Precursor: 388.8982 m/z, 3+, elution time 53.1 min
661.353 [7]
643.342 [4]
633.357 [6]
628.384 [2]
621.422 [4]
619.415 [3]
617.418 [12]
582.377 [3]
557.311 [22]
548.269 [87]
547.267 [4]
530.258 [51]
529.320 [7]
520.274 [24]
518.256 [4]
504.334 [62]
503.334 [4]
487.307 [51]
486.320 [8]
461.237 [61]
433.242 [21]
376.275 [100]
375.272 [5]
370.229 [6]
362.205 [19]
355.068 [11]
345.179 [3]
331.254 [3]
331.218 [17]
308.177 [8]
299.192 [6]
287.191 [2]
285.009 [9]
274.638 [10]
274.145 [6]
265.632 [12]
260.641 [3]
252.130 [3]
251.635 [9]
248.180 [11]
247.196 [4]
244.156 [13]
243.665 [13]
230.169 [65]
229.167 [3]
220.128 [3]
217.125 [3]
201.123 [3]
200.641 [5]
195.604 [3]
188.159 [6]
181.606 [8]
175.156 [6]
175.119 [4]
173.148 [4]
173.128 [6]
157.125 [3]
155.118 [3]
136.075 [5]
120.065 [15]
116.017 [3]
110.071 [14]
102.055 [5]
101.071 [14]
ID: (+229.16)-TGC(+57.02)IGAK(+229.16) [probable]
Formula: C44[13C]8H91N11[15N]2O14S; Mass error: -0.9 ppm; Explained intensity: 57%; Bonds covered: 4 of 6; Neutral mass: 1163.673 Da; Residues the ladder does not order: G2-C3, G5-A6
Fragment annotation: 376.275 y1 +K(+229.16), 504.334 y3 +GA, 617.418 y4 +I, 331.218 b1 +(+229.16)-T, 548.269 b3 +GC(+57.02), 661.353 b4 +I, 486.320 y3-H2O, 487.307 y3-NH3, 244.156 y3-NH3 2+, 370.229 b2-H2O, 530.258 b3-H2O, 643.342 b4-H2O, 520.274 a3, 633.357 a4, 230.169 intact tag

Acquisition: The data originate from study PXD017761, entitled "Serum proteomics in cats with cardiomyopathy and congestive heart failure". The specimen is from Felis catus. Sample conditions: material: serum. The proteins underwent trypsin digestion. Tandem mass spectra were obtained on Q Exactive.